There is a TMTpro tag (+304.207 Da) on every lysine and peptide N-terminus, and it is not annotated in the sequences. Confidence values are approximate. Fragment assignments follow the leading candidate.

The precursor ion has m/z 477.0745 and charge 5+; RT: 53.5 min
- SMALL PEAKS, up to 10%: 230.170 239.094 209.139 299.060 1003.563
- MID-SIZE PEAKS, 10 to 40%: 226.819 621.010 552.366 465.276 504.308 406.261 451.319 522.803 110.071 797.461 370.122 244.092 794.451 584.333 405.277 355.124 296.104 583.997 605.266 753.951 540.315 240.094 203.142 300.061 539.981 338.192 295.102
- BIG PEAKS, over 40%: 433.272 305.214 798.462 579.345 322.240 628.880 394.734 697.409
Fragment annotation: 451.32 (y1 +K), 203.14 (y2^3 +R), 522.80 (y5^2 +WNH), 579.35 (y6^2 +L), 628.88 (y7^2 +V), 697.41 (y8^2 +H), 465.28 (y8^3), 753.95 (y9^2 +L), 584.00 (y11^3 +DQ), 433.27 (b1 +Q), 504.31 (b2 +A), 405.28 (a1), 794.45 (parent^3), 244.09 (QD internal), 110.07 (Imm-H), 305.21 (tag ion), 584.33 (y11^3 iso1)
Assignment: QAQDQLHVLWNHRK
Conf.: 0.99
Could also be: none found
PTMs: only the fixed ones; Chemical formula: C94[13C]14H171N29[15N]4O27; Monoisotopic mass: 2380.3373 Da; Precursor mass error: -0.5 ppm; Backbone bonds with an ion: 10 of 13; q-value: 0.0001; Taxon: Bdellovibrio bacteriovorus

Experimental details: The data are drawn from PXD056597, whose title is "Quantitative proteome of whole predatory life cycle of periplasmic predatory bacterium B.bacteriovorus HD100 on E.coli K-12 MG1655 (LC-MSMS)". The sample material stems from Bdellovibrio bacteriovorus HD100. The sample: strain: HD100 and K-12 MG1655; material: cell pellet; genotype: wild type; medium: Ca/HEPES buffer. The enzyme used for digestion was trypsin. Acquired on Orbitrap Fusion Lumos.